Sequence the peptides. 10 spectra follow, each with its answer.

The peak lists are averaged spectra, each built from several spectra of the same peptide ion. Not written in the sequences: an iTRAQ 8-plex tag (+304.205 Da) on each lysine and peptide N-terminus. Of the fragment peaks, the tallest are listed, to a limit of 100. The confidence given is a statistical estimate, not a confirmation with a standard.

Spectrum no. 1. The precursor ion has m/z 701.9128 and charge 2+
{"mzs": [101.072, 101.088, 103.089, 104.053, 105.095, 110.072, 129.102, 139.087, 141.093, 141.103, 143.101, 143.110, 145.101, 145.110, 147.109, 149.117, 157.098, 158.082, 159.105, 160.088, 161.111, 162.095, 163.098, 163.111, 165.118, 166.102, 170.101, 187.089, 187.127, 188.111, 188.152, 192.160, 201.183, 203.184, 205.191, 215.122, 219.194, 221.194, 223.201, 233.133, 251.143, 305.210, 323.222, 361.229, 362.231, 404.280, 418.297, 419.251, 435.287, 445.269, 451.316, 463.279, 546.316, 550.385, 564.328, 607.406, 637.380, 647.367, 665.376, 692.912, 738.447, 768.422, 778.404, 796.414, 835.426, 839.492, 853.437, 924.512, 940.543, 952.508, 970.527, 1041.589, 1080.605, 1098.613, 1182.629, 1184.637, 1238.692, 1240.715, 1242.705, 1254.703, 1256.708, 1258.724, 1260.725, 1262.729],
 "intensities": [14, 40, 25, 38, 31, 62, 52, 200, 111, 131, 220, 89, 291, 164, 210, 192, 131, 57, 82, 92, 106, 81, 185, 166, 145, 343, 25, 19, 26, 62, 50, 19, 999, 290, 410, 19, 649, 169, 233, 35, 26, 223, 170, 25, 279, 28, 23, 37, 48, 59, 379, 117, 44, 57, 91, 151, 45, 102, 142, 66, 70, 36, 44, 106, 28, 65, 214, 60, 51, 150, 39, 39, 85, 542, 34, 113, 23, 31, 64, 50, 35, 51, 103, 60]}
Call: GTTTMGVK
Confidence: 99%
Fragment assignments: 451.316 y1; 362.231 b1; 305.210 intact tag; 853.437 b6; 607.406 y3; 952.508 b7; 665.376 b4; 463.279 b2; 796.414 b5; 647.367 b4-H2O; 564.328 b3; 738.447 y4; 692.912 prec-H2O++; 839.492 y5; 924.512 a7; 445.269 b2-H2O; 550.385 y2; 940.543 y6; 435.287 a2; 637.380 a4; 546.316 b3-H2O; 778.404 b5-H2O; 1041.589 y7; 104.053 imm(M); 768.422 a5; 835.426 b6-H2O

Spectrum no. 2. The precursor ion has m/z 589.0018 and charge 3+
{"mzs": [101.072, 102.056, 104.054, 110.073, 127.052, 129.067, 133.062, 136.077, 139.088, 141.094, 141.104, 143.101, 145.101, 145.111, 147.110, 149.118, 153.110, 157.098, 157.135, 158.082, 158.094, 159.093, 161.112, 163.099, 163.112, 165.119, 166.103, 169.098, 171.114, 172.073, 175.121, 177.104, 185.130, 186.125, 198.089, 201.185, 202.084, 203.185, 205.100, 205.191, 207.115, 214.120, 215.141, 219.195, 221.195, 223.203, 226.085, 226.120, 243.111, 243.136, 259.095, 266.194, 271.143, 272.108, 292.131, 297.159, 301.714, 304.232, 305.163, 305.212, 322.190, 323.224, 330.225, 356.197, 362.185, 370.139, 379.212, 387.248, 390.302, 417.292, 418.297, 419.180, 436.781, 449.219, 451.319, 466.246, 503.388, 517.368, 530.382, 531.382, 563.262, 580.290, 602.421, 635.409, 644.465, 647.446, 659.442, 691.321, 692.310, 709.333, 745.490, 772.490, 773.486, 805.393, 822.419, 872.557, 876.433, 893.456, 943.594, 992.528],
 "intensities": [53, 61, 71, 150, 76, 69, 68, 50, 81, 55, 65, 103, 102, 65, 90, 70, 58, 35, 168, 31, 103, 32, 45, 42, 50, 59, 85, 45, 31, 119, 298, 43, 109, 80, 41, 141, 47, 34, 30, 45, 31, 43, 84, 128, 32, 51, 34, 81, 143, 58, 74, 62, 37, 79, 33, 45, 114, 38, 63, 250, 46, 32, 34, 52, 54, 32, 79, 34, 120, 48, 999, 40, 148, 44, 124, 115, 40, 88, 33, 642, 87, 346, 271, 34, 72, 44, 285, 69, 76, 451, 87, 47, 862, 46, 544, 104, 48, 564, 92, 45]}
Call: ILAGNVALENSGFR
Confidence: 99%
Fragment assignments: 418.297 b1; 773.486 b5; 531.382 b2; 893.456 y8; 822.419 y7; 709.333 y6; 580.290 y5; 175.121 y1; 659.442 b4; 602.421 b3; 305.212 intact tag; 157.135 internal LA-CO; 243.111 internal AGN; 390.302 a1; 172.073 internal GN; 466.246 y4; 185.130 internal LA; 872.557 b6; 158.094 y1-NH3; 943.594 b7; 563.262 y5-NH3; 745.490 a5; 215.141 internal LE-CO; 186.125 internal NV-CO; 379.212 y3; 692.310 y6-NH3; 691.321 y6-H2O; 129.067 internal AG; 305.163 y2-NH3; 102.056 imm(E); 243.136 internal LE; 362.185 y3-NH3; 101.072 internal AG-CO; 356.197 internal LAGN; 876.433 y8-NH3; 202.084 internal NS; 322.190 y2; 805.393 y7-NH3; 992.528 y9; 449.219 y4-NH3; 177.104 internal GF-CO; 214.120 internal NV; 503.388 a2; 271.143 internal GNV; 292.131 internal SGF; 171.114 internal VA; 205.100 internal GF

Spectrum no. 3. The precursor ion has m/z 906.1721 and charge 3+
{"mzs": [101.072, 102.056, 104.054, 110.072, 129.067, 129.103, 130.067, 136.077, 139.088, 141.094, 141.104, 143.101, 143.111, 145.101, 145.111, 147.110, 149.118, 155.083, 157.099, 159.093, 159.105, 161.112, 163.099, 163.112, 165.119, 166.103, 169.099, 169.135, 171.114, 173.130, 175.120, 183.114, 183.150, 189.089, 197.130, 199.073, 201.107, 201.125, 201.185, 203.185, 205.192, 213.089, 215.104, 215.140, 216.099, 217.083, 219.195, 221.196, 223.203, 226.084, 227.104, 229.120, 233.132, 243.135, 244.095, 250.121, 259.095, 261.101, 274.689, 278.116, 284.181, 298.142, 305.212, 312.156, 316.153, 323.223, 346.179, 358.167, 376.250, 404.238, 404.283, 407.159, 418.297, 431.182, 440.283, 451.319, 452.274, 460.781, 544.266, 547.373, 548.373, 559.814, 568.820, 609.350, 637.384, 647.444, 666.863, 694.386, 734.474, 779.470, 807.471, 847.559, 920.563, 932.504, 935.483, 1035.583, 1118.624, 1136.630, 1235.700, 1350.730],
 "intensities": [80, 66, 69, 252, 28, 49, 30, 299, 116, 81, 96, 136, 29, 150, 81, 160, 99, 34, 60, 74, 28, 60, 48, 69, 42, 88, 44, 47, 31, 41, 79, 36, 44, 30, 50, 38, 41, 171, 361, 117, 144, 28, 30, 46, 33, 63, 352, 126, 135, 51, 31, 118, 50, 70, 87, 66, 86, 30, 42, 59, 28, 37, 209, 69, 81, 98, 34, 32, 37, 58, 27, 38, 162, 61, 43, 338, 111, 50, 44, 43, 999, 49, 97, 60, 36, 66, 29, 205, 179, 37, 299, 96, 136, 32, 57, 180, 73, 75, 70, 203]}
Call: FGGQILDTVDIENYISVPK
Confidence: 99%
Fragment assignments: 548.373 y2; 451.319 y1; 807.471 b5; 136.077 imm(Y); 305.212 intact tag; 694.386 b4; 1350.730 b10; 1035.583 b7; 734.474 y4; 920.563 b6; 847.559 y5; 316.153 internal DTV; 101.072 imm(Q); 1136.630 b8; 1118.624 b8-H2O; 1235.700 b9; 102.056 imm(E); 647.444 y3; 431.182 internal DTVD; 274.689 y2++; 407.159 internal ENY; 779.470 a5; 298.142 internal DTV-H2O; 358.167 internal DIE

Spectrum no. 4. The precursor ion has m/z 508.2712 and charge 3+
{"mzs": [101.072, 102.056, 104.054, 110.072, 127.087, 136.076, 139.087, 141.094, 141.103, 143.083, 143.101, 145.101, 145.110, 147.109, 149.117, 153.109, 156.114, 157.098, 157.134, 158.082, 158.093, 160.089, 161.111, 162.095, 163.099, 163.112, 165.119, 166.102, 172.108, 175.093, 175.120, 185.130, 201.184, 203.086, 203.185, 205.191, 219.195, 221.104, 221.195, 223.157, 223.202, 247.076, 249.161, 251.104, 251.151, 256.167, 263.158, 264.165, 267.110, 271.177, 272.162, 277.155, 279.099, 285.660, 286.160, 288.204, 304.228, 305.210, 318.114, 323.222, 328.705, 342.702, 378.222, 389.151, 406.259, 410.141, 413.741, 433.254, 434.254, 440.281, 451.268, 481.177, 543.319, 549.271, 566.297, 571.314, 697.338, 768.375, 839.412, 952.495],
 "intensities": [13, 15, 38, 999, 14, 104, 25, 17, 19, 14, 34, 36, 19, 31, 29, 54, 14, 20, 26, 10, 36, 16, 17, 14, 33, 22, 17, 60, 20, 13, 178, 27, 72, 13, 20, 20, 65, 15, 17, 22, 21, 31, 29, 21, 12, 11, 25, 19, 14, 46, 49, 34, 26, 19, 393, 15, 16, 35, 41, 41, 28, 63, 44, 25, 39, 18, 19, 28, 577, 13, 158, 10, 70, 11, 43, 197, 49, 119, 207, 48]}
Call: EHLAAMDYLR
Confidence: 99%
Fragment assignments: 110.072 imm(H); 434.254 b1; 286.160 b2++; 839.412 y7; 571.314 b2; 175.120 y1; 451.268 y3; 768.375 y6; 136.076 imm(Y); 543.319 a2; 342.702 b3++; 697.338 y5; 952.495 y8; 271.177 y2-NH3; 378.222 b4++; 566.297 y4; 318.114 internal AMD; 406.259 a1; 104.054 imm(M); 158.093 y1-NH3; 305.210 intact tag; 277.155 b2-H2O++; 247.076 internal MD; 433.254 y3-H2O; 185.130 internal LA; 279.099 internal DY; 157.134 internal LA-CO; 389.151 internal AAMD; 223.157 internal HL-CO; 251.104 internal DY-CO; 413.741 b5++; 410.141 internal MDY; 102.056 imm(E); 288.204 y2; 143.083 internal AA; 175.093 internal AM-CO; 203.086 internal AM; 251.151 internal HL; 549.271 y4-NH3; 256.167 internal LAA; 481.177 internal AMDY

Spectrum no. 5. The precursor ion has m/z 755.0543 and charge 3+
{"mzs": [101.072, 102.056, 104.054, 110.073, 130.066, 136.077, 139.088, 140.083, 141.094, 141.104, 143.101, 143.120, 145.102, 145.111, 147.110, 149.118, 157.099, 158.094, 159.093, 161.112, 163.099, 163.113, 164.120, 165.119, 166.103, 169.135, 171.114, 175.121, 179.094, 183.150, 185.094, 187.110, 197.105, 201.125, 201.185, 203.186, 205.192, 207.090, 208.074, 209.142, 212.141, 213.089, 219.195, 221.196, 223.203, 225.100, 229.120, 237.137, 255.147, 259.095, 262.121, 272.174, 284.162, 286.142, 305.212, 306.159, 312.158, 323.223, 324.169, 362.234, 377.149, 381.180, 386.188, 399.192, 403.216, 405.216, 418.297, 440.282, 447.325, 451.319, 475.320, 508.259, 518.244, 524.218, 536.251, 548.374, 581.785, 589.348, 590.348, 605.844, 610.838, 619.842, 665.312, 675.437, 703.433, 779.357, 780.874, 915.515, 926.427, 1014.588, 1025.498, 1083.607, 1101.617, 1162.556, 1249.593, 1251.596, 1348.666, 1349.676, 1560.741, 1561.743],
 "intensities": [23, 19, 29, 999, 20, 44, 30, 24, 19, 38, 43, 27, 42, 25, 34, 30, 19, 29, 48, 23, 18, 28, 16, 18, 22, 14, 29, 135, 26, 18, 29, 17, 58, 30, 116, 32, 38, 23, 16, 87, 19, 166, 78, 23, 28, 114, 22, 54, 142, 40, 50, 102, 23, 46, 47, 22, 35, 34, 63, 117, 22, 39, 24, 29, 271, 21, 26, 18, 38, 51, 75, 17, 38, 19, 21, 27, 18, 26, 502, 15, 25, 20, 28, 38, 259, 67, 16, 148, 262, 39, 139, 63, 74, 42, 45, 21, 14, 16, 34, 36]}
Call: GIDIPDVSHVFNFDMPR
Confidence: 99%
Fragment assignments: 110.073 imm(H); 590.348 b3; 403.216 y3; 926.427 y7; 703.433 b4; 213.089 internal PD; 915.515 b6; 255.147 y2-NH3; 1025.498 y8; 175.121 y1; 362.234 b1; 225.100 internal SH; 272.174 y2; 209.142 internal HV-CO; 475.320 b2; 1101.617 b8; 779.357 y6; 1083.607 b8-H2O; 324.169 internal VSH; 197.105 internal SH-CO; 237.137 internal HV; 262.121 internal FN; 305.212 intact tag; 1249.593 y10; 1162.556 y9; 381.180 y6-H2O++; 1014.588 b7; 518.244 y4; 447.325 a2; 675.437 a4; 1561.743 y13 M+1; 312.158 internal PDV; 1560.741 y13; 201.125 internal ID-CO; 185.094 internal PD-CO; 104.054 imm(M); 399.192 internal PDVS; 158.094 y1-NH3; 665.312 y5; 610.838 b9-H2O++; 386.188 y3-NH3; 207.090 internal SH-H2O; 377.149 internal NFD; 306.159 internal VSH-H2O; 229.120 internal ID; 536.251 internal PDVSH; 619.842 b9++; 524.218 internal FNFD; 581.785 y9++; 508.259 internal VFNF; 187.110 internal VS; 780.874 y13++; 1349.676 y11 M+1; 1348.666 y11

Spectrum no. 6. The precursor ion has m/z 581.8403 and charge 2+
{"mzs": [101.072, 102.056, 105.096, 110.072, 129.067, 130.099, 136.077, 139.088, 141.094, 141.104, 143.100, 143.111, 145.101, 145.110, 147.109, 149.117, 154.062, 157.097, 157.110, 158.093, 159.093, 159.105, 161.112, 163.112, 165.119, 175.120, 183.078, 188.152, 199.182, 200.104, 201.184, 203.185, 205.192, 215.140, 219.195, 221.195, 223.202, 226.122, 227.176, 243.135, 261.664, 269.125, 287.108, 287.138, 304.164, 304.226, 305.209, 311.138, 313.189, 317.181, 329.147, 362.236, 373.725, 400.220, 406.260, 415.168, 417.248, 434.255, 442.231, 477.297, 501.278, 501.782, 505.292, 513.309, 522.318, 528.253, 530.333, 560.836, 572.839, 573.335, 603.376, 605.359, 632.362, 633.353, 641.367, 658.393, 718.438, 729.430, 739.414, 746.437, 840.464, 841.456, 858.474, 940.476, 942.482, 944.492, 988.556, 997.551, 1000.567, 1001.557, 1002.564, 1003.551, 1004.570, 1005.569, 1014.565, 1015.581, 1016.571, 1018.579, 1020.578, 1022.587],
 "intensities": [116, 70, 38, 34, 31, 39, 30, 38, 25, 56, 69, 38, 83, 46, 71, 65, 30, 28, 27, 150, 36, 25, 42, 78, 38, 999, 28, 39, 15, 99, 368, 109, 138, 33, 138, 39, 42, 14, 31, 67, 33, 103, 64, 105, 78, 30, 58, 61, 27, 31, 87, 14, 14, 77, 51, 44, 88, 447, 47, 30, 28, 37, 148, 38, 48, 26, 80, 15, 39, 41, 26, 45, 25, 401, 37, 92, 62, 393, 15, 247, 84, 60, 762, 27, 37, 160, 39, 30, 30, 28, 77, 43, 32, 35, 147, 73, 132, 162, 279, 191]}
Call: EAQLLER
Confidence: 99%
Fragment assignments: 175.120 y1; 434.255 b1; 633.353 b3; 729.430 y6; 746.437 b4; 158.093 y1-NH3; 505.292 b2; 101.072 imm(Q); 287.138 y2-NH3; 658.393 y5; 417.248 y3; 530.333 y4; 304.164 y2; 400.220 y3-NH3; 102.056 imm(E); 718.438 a4; 305.209 intact tag; 406.260 a1; 605.359 a3; 573.335 prec-NH3++; 572.839 prec-H2O++; 988.556 b6; 513.309 y4-NH3; 641.367 y5-NH3; 477.297 a2; 157.110 y1-H2O; 313.189 internal AQL

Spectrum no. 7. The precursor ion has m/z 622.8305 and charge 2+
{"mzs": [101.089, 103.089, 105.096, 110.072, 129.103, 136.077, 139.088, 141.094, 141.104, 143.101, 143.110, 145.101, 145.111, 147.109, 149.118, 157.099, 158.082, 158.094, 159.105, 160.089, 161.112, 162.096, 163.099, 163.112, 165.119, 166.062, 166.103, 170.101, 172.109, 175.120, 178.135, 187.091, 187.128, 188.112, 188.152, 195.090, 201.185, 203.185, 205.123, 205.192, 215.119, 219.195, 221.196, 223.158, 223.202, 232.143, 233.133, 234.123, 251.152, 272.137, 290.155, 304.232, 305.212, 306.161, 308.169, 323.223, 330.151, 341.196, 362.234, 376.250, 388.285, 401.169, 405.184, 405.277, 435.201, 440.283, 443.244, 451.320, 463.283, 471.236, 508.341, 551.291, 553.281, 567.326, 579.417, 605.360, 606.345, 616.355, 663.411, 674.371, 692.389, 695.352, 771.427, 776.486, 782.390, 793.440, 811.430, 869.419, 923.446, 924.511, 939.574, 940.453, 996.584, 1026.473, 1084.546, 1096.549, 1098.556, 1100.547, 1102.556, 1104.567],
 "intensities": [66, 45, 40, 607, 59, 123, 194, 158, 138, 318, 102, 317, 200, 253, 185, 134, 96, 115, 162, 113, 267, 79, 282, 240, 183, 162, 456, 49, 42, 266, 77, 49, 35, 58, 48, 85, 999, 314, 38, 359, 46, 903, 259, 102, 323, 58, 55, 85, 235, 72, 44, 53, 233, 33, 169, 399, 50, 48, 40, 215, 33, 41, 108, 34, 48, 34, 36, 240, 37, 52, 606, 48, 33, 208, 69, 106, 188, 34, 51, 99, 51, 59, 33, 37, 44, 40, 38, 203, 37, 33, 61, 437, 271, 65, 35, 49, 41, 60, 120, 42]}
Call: ASSAATYGGR
Confidence: 90%
Fragment assignments: 175.120 y1; 305.212 intact tag; 376.250 b1; 869.419 y9; 136.077 imm(Y); 158.094 y1-NH3; 674.371 b5-H2O; 272.137 y3-NH3; 695.352 y7; 232.143 y2; 692.389 b5; 435.201 y9++; 215.119 y2-NH3; 782.390 y8; 793.440 b6; 463.283 b2; 553.281 y5

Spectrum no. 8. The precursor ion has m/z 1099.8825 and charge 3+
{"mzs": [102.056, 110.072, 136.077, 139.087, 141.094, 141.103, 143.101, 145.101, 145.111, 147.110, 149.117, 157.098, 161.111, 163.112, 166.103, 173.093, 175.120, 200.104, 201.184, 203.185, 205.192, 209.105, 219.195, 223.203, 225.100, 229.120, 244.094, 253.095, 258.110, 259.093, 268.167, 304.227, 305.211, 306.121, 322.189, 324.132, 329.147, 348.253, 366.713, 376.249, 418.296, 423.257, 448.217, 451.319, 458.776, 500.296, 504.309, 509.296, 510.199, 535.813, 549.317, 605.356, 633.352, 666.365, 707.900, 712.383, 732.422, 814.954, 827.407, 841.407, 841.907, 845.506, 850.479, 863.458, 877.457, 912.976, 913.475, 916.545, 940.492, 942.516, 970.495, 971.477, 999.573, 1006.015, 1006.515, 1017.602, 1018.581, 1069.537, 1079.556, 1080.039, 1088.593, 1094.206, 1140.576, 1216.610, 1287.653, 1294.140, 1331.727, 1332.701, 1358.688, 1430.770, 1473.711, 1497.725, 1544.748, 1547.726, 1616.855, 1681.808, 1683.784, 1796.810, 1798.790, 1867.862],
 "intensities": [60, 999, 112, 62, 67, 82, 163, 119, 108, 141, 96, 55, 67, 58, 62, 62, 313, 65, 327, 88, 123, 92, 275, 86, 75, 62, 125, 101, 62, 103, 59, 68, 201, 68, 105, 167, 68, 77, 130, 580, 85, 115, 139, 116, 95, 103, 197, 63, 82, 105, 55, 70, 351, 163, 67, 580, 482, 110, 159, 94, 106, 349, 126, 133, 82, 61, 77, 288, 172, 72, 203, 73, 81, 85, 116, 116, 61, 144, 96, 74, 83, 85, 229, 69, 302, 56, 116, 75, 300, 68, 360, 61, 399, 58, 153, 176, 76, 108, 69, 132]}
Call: AQEVLATANEVADHADAFAELDYNIFR
Confidence: 99%
Fragment assignments: 110.072 imm(H); 712.383 y5; 376.249 b1; 732.422 b4; 1544.748 y13; 1473.711 y12; 633.352 b3; 845.506 b5; 175.120 y1; 1287.653 y10; 1358.688 y11; 916.545 b6; 1140.576 y9; 970.495 b16++; 305.211 intact tag; 504.309 b2; 1681.808 y14; 940.492 y7; 324.132 internal ADH; 827.407 y6; 1616.855 b13; 1069.537 y8; 1867.862 y16; 244.094 internal NE; 145.101 internal AT-CO; 1017.602 b7; 1331.727 b10; 1006.515 b17++ M+1; 136.077 imm(Y); 1796.810 y15; 841.907 y14++ M+1; 322.189 y2; 253.095 internal DH; 1079.556 b18++; 841.407 y14++; 209.105 internal HA; 1006.015 b17++; 1094.206 prec-NH3+++; 877.457 b14++; 999.573 b7-H2O; 913.475 b15++ M+1; 348.253 a1; 225.100 internal DH-CO; 605.356 a3; 1430.770 b11; 229.120 internal EV; 258.110 internal QE; 173.093 internal AT; 912.976 b15++; 102.056 imm(E); 549.317 y4

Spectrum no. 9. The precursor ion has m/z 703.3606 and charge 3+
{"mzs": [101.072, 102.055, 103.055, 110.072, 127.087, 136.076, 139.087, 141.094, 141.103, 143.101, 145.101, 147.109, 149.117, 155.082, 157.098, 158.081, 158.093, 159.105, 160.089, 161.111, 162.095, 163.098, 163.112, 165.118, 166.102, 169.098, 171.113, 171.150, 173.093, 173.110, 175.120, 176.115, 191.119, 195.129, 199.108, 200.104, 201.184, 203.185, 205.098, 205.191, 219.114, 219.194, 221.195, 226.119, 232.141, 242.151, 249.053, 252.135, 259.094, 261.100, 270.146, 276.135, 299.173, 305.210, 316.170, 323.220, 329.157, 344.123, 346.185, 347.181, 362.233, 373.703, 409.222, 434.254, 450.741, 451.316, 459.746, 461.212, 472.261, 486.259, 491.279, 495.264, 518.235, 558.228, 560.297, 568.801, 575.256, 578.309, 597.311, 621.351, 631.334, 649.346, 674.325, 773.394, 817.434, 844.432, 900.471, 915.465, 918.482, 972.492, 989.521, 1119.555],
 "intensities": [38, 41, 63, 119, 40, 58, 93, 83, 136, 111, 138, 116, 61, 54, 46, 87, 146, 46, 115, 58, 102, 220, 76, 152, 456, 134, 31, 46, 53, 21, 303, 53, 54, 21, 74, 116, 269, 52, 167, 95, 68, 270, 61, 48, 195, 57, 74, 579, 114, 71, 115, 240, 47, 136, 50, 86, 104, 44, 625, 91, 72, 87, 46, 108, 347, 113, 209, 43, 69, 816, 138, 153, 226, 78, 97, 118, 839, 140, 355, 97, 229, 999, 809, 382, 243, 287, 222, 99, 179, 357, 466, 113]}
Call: GESAPATAFGAAVVGGDNGR
Confidence: 99%
Fragment assignments: 649.346 b4; 575.256 y6; 674.325 y7; 346.185 y3; 252.135 internal PAT-H2O; 989.521 b8; 773.394 y8; 972.492 y11; 175.120 y1; 844.432 y9; 817.434 b6; 276.135 internal AFG; 631.334 b4-H2O; 518.235 y5; 900.471 b7-H2O; 232.141 y2; 918.482 b7; 205.098 internal FG; 158.093 y1-NH3; 578.309 b3; 145.101 internal AT-CO; 491.279 b2; 305.210 intact tag; 141.103 internal AP-CO; 169.098 internal AP; 200.104 internal GAA; 270.146 internal PAT; 1119.555 y12; 329.157 y3-NH3; 915.465 y10; 621.351 a4; 558.228 y6-NH3; 362.233 b1; 219.114 internal AF; 242.151 internal AAV; 155.082 internal AT-H2O; 191.119 internal AF-CO; 173.093 internal AT; 299.173 internal GAAV; 157.098 internal VG; 344.123 internal GGDN; 461.212 y4; 102.055 imm(E); 171.113 internal AV

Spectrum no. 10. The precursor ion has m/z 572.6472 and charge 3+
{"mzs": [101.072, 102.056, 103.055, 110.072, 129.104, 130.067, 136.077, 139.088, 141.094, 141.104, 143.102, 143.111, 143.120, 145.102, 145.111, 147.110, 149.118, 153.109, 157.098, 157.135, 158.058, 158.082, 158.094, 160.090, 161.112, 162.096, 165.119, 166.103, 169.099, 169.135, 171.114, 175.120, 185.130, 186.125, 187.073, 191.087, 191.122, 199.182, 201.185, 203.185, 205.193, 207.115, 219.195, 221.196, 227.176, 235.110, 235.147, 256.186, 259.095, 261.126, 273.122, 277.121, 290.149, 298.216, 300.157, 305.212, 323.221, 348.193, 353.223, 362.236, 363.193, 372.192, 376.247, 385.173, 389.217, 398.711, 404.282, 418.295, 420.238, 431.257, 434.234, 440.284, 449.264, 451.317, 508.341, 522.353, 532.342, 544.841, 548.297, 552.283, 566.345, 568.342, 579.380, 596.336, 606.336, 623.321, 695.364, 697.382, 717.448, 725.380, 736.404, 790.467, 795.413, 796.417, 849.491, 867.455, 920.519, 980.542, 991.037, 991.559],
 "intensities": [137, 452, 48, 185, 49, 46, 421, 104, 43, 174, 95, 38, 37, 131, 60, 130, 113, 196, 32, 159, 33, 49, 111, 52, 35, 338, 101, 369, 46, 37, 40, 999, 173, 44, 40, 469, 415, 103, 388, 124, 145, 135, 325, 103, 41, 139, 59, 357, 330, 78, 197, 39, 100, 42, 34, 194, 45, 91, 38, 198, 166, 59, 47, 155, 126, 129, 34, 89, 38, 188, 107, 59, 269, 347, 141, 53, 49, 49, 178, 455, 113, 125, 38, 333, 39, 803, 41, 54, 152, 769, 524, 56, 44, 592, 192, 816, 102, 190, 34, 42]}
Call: GSFEAALLAYVDR
Confidence: 99%
Fragment assignments: 175.120 y1; 867.455 b6; 623.321 y5; 725.380 b4; 796.417 b5; 736.404 y6; 552.283 y4; 102.056 imm(E); 136.077 imm(Y); 596.336 b3; 449.264 b2; 362.236 b1; 273.122 y2-NH3; 305.212 intact tag; 849.491 y7; 980.542 b7; 431.257 b2-H2O; 185.130 internal AL; 157.135 internal AL-CO; 235.110 internal SF; 207.115 internal SF-CO; 389.217 y3; 568.342 a3; 158.094 y1-NH3; 199.182 internal LL-CO; 920.519 y8; 290.149 y2; 348.193 internal LAY; 372.192 y3-NH3; 697.382 a4; 298.216 internal ALL; 991.559 y9; 227.176 internal LL; 277.121 internal FE

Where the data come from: Species sampled: Escherichia coli. Fragmentation by HCD.